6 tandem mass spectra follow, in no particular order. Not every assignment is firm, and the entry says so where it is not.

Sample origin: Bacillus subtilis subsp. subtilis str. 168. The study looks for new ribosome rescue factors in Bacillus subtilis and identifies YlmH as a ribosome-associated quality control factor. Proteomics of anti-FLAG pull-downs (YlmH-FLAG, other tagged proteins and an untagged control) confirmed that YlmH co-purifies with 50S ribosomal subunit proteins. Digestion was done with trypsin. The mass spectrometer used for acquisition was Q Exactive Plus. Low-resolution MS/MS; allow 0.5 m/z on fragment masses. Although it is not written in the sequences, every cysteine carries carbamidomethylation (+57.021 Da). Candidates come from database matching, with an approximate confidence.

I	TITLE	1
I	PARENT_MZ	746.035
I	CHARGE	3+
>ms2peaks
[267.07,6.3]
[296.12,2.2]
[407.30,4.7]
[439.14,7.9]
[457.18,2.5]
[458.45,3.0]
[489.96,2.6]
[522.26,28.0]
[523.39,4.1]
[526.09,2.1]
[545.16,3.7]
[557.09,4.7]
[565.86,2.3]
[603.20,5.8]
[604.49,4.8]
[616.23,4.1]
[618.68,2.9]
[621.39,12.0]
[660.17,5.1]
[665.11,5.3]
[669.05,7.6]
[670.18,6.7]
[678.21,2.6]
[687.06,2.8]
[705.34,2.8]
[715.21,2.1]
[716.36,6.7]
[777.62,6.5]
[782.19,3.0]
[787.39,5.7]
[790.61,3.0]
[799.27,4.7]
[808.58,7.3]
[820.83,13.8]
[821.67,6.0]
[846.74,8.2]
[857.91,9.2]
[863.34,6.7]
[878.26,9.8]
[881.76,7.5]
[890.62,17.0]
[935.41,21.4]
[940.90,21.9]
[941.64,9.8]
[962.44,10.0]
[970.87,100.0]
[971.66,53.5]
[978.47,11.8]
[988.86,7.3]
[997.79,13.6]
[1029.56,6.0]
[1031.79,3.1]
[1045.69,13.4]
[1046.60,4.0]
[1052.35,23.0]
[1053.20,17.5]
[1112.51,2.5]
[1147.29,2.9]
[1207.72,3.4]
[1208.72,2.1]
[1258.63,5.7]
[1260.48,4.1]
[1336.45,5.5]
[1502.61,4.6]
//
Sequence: EIITSNEIETQDELVDM(+15.99)LK
Assignment confidence: very strong, 99%
Modified residues: oxidation on M17 | Explained intensity: 34% | Source protein: Arginine repressor (argR, P17893) | Order not fixed by the main ion series: E1-I2, N6-E7, M17-L18
Peak identities: y3 (407.30), y4 (522.26), y5 (621.39), y7 (863.34), y8 (978.47), y8++ (489.96), y10 (1207.72), y11++ (669.05), y14++ (846.74), y15++ (890.62), y16++ (940.90), y17++ (997.79), b4 (457.18), b7 (787.39), b9 (1029.56), b10++ (565.86), b11 (1258.63), b13 (1502.61), b14++ (808.58), b15++ (857.91), b18++ (1045.69), b10-H2O (1112.51), y4 M+1 (523.39), y10 M+1 (1208.72)

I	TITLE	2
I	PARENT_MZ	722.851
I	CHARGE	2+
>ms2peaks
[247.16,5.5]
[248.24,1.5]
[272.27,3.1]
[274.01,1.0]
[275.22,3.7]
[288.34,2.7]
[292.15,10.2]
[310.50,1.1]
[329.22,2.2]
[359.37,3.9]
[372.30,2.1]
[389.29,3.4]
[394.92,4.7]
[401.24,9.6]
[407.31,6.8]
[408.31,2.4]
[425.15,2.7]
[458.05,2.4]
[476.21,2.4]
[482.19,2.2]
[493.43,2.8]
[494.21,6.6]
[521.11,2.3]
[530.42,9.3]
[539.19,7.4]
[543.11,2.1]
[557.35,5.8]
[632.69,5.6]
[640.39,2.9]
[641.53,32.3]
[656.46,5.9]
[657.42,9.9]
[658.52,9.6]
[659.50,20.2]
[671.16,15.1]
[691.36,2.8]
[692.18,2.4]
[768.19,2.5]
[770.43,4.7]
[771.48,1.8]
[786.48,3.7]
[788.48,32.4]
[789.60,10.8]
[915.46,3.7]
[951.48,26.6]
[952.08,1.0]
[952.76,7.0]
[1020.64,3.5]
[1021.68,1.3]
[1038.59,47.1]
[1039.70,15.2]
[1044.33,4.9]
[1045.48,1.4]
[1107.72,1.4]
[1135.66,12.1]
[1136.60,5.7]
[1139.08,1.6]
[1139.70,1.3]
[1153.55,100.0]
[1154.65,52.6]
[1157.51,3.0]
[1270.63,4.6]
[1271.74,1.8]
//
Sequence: YKDSYEEEILR
Assignment confidence: very strong, 99%
Modified residues: none | Explained intensity: 80% | Source protein: Uncharacterized oxidoreductase YrbE (yrbE, O05389) | Order not fixed by the main ion series: none
Peak identities: y2 (288.34), y3 (401.24), y4 (530.42), y5 (659.50), y6 (788.48), y6++ (394.92), y7 (951.48), y8 (1038.59), y9 (1153.55), y10++ (641.53), b2 (292.15), b3 (407.31), b4 (494.21), b5 (657.42), b6 (786.48), b7 (915.46), b8 (1044.33), b9 (1157.51), b10 (1270.63), y6-H2O (770.43), y8-H2O (1020.64), y9-H2O (1135.66), b2-NH3 (275.22), b3-H2O (389.29), b5-NH3 (640.39), b3 M+1 (408.31), y6 M+1 (789.60), y8 M+1 (1039.70), b8 M+1 (1045.48), y9 M+1 (1154.65), b10 M+1 (1271.74)

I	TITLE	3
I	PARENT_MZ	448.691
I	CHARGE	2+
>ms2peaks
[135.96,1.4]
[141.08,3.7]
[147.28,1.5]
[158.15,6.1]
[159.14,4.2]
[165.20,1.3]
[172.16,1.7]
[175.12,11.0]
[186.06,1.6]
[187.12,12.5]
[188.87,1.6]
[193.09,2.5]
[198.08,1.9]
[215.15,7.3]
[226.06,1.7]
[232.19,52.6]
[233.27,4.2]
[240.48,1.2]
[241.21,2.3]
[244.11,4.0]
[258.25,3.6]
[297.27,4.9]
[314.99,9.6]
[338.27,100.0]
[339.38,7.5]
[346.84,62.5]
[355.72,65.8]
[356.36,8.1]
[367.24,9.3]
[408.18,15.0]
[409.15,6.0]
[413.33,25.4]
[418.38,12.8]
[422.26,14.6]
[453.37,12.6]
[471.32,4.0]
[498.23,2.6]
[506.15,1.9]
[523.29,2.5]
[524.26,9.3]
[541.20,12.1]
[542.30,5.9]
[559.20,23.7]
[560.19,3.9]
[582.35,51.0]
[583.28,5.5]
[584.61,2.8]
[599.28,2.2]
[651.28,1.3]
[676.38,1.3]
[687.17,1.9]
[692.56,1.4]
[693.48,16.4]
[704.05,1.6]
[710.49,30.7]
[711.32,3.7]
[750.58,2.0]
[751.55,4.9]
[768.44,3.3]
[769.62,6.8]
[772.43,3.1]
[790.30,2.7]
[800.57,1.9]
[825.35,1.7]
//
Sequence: ADQEDYR
Assignment confidence: very strong, 99%
Modified residues: none | Explained intensity: 66% | Source protein: Small ribosomal subunit protein bS1 homolog (ypfD, P38494) | Order not fixed by the main ion series: none
Peak identities: y1 (175.12), y2 (338.27), y3 (453.37), y4 (582.35), y5 (710.49), y5++ (355.72), y6++ (413.33), b2 (187.12), b3 (314.99), b5 (559.20), y1-NH3 (158.15), y5-NH3 (693.48), y5-H2O++ (346.84), b3-H2O (297.27), b5-H2O (541.20), b5 M+1 (560.19), y4 M+1 (583.28), y5 M+1 (711.32)

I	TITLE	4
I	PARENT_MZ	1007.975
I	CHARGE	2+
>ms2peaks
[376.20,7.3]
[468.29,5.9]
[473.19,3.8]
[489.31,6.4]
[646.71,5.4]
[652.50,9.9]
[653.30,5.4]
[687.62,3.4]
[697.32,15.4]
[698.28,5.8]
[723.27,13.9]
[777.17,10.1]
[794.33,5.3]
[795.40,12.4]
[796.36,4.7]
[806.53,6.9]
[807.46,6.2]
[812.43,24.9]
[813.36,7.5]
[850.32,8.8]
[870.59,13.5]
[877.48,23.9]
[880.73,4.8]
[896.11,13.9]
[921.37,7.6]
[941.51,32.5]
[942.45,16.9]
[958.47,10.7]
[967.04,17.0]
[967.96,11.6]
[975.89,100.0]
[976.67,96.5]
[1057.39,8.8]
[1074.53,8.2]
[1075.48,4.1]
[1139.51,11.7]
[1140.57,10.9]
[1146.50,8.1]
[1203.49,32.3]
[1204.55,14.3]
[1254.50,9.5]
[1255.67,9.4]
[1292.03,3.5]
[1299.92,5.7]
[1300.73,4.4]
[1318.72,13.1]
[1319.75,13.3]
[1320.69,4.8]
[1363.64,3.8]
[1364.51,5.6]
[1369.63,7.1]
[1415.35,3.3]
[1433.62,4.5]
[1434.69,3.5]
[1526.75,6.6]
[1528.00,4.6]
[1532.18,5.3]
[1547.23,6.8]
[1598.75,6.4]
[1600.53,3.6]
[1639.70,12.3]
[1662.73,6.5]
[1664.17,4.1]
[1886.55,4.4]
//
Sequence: (-17.03)-QIKDNDDYVAM(+15.99)AYIGTAK
Assignment confidence: very strong, 99%
Modified residues: cyclisation to pyroglutamate on the N-terminus and oxidation on M11 | Explained intensity: 45% | Source protein: Methyl-accepting chemotaxis protein McpC (mcpC, P54576) | Order not fixed by the main ion series: Q1-I2, Y8-V9, G15-K18
Peak identities: y4 (376.20), y5 (489.31), y6 (652.50), y7 (723.27), y8 (870.59), y9 (941.51), y11 (1203.49), y12 (1318.72), y13 (1433.62), y15 (1662.73), y16++ (896.11), b4 (468.29), b6 (697.32), b7 (812.43), b9 (1074.53), b12 (1363.64), b13 (1526.75), b14 (1639.70), b7-H2O (794.33), b7-NH3 (795.40), b8-NH3 (958.47), b9-NH3 (1057.39), y6 M+1 (653.30), b6 M+1 (698.28), b7-NH3 M+1 (796.36), b7 M+1 (813.36), y9 M+1 (942.45), b9 M+1 (1075.48), y11 M+1 (1204.55), y12 M+1 (1319.75), y13 M+1 (1434.69)

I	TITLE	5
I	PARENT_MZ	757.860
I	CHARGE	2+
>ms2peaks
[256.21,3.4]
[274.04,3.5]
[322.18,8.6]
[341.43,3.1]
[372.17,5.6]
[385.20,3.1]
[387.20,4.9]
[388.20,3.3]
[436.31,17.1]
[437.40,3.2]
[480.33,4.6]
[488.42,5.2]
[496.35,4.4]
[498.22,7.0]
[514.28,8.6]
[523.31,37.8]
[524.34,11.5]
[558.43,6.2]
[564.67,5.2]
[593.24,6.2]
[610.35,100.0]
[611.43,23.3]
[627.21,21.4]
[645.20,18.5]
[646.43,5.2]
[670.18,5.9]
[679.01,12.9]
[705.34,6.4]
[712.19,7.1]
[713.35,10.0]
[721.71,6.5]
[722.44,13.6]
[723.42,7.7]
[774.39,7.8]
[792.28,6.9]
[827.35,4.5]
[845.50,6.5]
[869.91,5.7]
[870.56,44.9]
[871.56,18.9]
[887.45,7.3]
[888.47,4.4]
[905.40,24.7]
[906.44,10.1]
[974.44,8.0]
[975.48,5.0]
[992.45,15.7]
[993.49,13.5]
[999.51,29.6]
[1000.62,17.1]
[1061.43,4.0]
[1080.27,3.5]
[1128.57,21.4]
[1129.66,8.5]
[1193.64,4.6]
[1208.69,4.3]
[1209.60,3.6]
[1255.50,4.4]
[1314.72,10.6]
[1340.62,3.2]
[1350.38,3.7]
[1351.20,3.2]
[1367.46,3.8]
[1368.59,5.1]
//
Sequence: LSGEEEFISSNFR
Assignment confidence: weak, 55%
Also possible: LSGEEEIFSSNFR, very weak, 20%
These differ by one swap of neighbours.
Peak identities (first sequence): y2 (322.18), y3 (436.31), y4 (523.31), y5 (610.35), y7 (870.56), y8 (999.51), y9 (1128.57), y11 (1314.72), b4 (387.20), b6 (645.20), b7 (792.28), b8 (905.40), b9 (992.45), b11 (1193.64), b12 (1340.62), y5-NH3 (593.24), y6-H2O (705.34), b5-H2O (498.22), b6-H2O (627.21), b7-H2O (774.39), b8-H2O (887.45), b9-H2O (974.44), b10-H2O (1061.43), y3 M+1 (437.40), y4 M+1 (524.34), y5 M+1 (611.43), y7 M+1 (871.56), b8 M+1 (906.44), y8 M+1 (1000.62), y9 M+1 (1129.66)

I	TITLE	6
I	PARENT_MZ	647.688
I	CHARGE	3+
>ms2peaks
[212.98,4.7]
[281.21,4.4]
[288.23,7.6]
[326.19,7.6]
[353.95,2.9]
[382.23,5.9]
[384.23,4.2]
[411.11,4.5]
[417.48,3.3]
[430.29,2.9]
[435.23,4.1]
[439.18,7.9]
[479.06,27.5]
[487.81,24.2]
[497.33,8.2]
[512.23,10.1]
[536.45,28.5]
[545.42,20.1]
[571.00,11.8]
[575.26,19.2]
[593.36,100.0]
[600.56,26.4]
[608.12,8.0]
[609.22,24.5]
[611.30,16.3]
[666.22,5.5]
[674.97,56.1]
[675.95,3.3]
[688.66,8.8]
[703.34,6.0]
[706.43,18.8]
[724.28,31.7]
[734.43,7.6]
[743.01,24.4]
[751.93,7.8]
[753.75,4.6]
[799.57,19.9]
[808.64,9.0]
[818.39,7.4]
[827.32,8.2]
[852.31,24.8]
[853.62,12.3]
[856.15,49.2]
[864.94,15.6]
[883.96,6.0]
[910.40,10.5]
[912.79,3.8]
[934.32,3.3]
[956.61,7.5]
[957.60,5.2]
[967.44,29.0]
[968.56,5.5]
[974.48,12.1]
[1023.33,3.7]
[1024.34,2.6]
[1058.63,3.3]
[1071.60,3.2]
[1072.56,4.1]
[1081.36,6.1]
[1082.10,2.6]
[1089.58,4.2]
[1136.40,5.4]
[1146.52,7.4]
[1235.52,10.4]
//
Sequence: VLLIDAVQDPGNLGTM(+15.99)IR
Assignment confidence: very strong, 99%
Modified residues: oxidation on M16 | Explained intensity: 66% | Source protein: 23S rRNA (guanosine(2553)-2'-O)-methyltransferase RlmP (rlmP, P94538) | Order not fixed by the main ion series: V1-L2, D5-V7, P10-N12
Peak identities: y2 (288.23), y3 (435.23), y5 (593.36), y9 (974.48), y9++ (487.81), y10 (1089.58), y10++ (545.42), y14++ (751.93), y15++ (808.64), y16++ (864.94), b2 (212.98), b3 (326.19), b7 (724.28), b8 (852.31), b9 (967.44), b12 (1235.52), b13++ (674.97), b14++ (703.34), b16++ (827.32), b17++ (883.96), y5-H2O (575.26), y14-H2O++ (743.01), y15-H2O++ (799.57), y16-H2O++ (856.15), b16-H2O++ (818.39), y11++ or b12-H2O++ (609.22), y6 or b7-H2O (706.43), b9 M+1 (968.56)